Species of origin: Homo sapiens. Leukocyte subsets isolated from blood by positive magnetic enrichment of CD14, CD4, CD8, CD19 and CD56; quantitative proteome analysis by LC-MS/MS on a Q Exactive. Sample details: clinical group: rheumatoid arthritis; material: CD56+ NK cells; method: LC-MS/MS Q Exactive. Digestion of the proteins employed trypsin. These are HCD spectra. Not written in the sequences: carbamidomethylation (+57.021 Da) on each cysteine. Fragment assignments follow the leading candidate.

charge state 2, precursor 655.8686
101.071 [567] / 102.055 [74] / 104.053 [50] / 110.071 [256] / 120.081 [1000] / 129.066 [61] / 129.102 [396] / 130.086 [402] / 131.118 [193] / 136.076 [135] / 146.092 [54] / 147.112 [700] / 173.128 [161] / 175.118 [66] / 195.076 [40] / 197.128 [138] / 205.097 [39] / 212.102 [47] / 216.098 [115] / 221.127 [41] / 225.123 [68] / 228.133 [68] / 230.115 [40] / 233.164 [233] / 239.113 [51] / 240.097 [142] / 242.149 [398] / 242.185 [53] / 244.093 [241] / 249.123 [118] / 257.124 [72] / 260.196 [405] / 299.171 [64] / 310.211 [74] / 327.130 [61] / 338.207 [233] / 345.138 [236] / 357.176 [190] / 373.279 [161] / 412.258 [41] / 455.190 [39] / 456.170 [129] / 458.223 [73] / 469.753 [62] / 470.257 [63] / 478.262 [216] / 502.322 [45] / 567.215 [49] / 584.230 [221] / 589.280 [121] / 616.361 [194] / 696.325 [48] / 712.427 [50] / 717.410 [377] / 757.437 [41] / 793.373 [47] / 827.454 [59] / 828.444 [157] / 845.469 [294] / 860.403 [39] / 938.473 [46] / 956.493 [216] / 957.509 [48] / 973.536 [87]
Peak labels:
- y1 +K, 147.112
- y2 +L, 260.196
- y3 +I, 373.279
- y4 +E, 502.322
- y5 +N, 616.361
- y6 +T, 717.410
- y7 +Q, 845.469
- y8 +Q, 973.536
- b2 +[-17.0265]-QL, 225.123
- b3 +L, 338.207
- y1-H2O, 129.102
- y1-NH3, 130.086
- y2-H2O, 242.185
- y7-H2O, 827.454
- y7-NH3, 828.444
- y8-NH3, 956.493
- y8-H2O++, 478.262
- a2, 197.128
- a3, 310.211
- internal TNE-H2O, 327.130
- internal TNE, 345.138
- internal NEI, 357.176
- internal TNEI, 458.223
- internal NEIL, 470.257
- immonium Q, 101.071
- immonium E, 102.055
Match: [-17.0265]-QLLQQTNEILK
Chance of being right: 99%
Alternatives: -
Mass error: -1.2 ppm
Source protein: Angiopoietin-1 (ANGPT1, Q15389)
Residues: 176-186
Species: Homo sapiens
Precursor neutral mass: 1309.723 Da
Residues the ladder does not order: Q1-L2